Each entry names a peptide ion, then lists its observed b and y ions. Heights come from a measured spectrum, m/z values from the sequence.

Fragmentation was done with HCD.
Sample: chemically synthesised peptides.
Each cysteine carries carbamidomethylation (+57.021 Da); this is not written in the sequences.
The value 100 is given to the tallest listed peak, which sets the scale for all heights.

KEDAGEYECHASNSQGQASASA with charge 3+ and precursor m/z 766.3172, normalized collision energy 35
177.0870  100 y2+
248.1241  11 y3+
258.1448  7 b2+
335.1561  8 y4+
373.1718  11 b3+
406.1932  7 y5+
444.2089  6 b4+
501.2303  4 b5+
610.2379  9 b10++
630.2729  14 b6+
645.7564  21 b11++
689.2724  19 b12++
746.2939  41 b13++
789.8099  41 b14++
793.3363  8 b7+
853.8392  37 b15++
882.3499  36 b16++
922.3788  10 b8+
946.3792  45 b17++
981.8978  15 b18++
1025.4138  8 b19++
1060.9324  8 b20++
1290.5055  6 b11+

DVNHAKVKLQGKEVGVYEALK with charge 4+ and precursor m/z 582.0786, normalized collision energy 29
147.1128  67 y1+
215.1026  22 b2+
260.1969  11 y2+
312.1736  11 y5++
331.2340  22 y3+
440.2578  22 b12+++
446.7536  22 b8++
460.2766  22 y4+
466.2045  11 b4+
483.2720  22 b13+++
503.2956  22 b9++
516.2949  56 b14+++
521.3031  11 y14+++
535.3020  22 b15+++
537.2416  11 b5+
567.3250  22 b10++
568.3215  33 y10++
620.7033  11 y17+++
623.3399  100 y5+
659.8831  33 b12++
660.8615  22 y12++
665.3365  11 b6+
665.6935  22 b18+++
666.3896  44 y18+++
689.3725  22 b19+++
704.4039  78 y19+++
717.4036  22 y13++
722.4083  22 y6+
724.4044  33 b13++
773.9387  11 b14++
779.4298  100 y7+
781.4510  22 y14++
802.4493  22 b15++
851.9836  11 b16++
878.4982  33 y8+
1033.5551  11 b19++

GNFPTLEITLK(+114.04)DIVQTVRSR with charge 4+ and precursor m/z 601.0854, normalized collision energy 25
172.0717  16 b2+
319.1401  8 b3+
423.2512  2 y7++
439.2529  2 y10+++
476.9476  2 y11+++
479.7932  2 y8++
510.6301  2 y12+++
537.3067  5 y9++
548.3248  2 y13+++
629.0337  3 y15+++
658.3757  2 y10++
662.7162  12 y16+++
695.0672  100 y17+++
714.9177  3 y11++
744.0900  24 y18+++
765.4415  6 y12++
821.9836  4 y13++
886.5049  6 y14++
943.0469  8 y15++
993.5707  2 y16++

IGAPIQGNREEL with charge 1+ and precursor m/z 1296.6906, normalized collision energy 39
171.1128  14 b2+
242.1499  28 b3+
339.2027  75 b4+
452.2867  9 b5+
546.2882  10 y4+
580.3453  5 b6+
660.3311  6 y5+
717.3526  15 y6+
907.5108  14 b9+
1036.5535  7 b10+
1055.5480  10 y9+
1165.5961  10 b11+
1183.6066  100 y11+

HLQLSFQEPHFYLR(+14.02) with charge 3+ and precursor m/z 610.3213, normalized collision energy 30
189.1346  11 y1+
251.1503  67 b2+
302.2187  3 y2+
375.2083  19 y5++
379.2088  9 b3+
423.7347  53 y6++
465.2820  15 y3+
492.2929  8 b4+
579.3250  12 b5+
609.3067  3 b10++
612.3504  35 y4+
625.8195  11 y9++
669.3355  16 y10++
682.8409  2 b11++
725.8775  17 y11++
726.3933  19 b6+
749.4093  17 y5+
764.3726  3 b12++
789.9068  24 y12++
846.4621  100 y6+
854.4519  12 b7+
975.5047  21 y7+
983.4945  20 b8+
1103.5632  12 y8+
1250.6317  7 y9+
1337.6637  14 y10+

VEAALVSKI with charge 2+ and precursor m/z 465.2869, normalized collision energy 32
132.1019  5 y1+
229.1183  100 b2+
260.1969  27 y2+
280.1943  3 y5++
300.1554  29 b3+
347.2289  60 y3+
371.1925  10 b4+
446.2973  33 y4+
484.2766  11 b5+
559.3813  25 y5+
630.4185  19 y6+
701.4556  77 y7+
830.4982  30 y8+

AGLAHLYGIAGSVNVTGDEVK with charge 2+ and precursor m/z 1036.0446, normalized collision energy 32
147.1128  16 y1+
242.1499  13 b3+
246.1812  23 y2+
450.2459  94 b5+
547.2722  40 y5+
563.3300  100 b6+
648.3199  47 y6+
712.3882  16 b15++
726.3933  55 b7+
783.4148  21 b8+
861.4312  47 y8+
896.4988  35 b9+
967.5359  12 b10+
1104.5531  47 y11+
1175.5902  64 y12+
1288.6743  15 y13+
1324.7008  18 b14+
1345.6958  65 y14+
1508.7592  76 y15+
1621.8431  22 y16+

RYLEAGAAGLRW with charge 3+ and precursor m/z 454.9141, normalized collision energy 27
205.0972  2 y1+
266.1555  1 y4++
281.6528  4 b4++
301.6741  11 y5++
317.1714  8 b5++
320.1717  3 b2+
337.1927  2 y6++
345.6821  7 b6++
361.1983  6 y2+
381.2007  5 b7++
416.7192  1 b8++
433.2558  10 b3+
474.2823  13 y3+
531.3038  100 y4+
562.2984  42 b4+
579.8226  8 b11++
602.3409  70 y5+
633.3355  16 b5+
673.3780  13 y6+
690.3569  76 b6+
730.3995  18 y7+
761.3940  55 b7+
801.4366  5 y8+
832.4312  2 b8+
889.4526  2 b9+

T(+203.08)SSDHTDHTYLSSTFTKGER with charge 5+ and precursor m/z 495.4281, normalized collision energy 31
175.1190  29 y1+
181.0951  4 y3++
245.1426  5 y4++
295.6665  29 y5++
361.1830  100 y3+
369.2007  21 y6++
419.7245  14 y7++
463.2405  20 y8++
489.2780  60 y4+
506.7565  63 y9++
509.5914  7 y13+++
563.2986  80 y10++
581.6163  5 y15+++
590.3256  95 y5+
627.3026  33 y16+++
644.8303  52 y11++
665.6450  18 y17+++
694.6556  56 y18+++
695.3541  36 y12++
723.6663  50 y19+++
723.9905  64 b18+++
737.3940  51 y6+
763.8835  7 y13++
821.3970  5 y14++
838.4418  30 y7+
871.9208  6 y15++
925.4738  34 y8+
1012.5058  95 y9+
1125.5898  31 y10+
1288.6532  6 y11+

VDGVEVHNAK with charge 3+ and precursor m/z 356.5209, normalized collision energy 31
147.1128  32 y1+
215.1026  15 b2+
218.1499  13 y2+
235.1295  6 y4++
272.1241  28 b3+
284.6637  9 y5++
332.1928  53 y3+
349.1850  12 y6++
398.7192  13 y7++
427.2299  13 y8++
469.2518  75 y4+
484.7434  9 y9++
500.2351  2 b5+
568.3202  62 y5+
697.3628  100 y6+
796.4312  6 y7+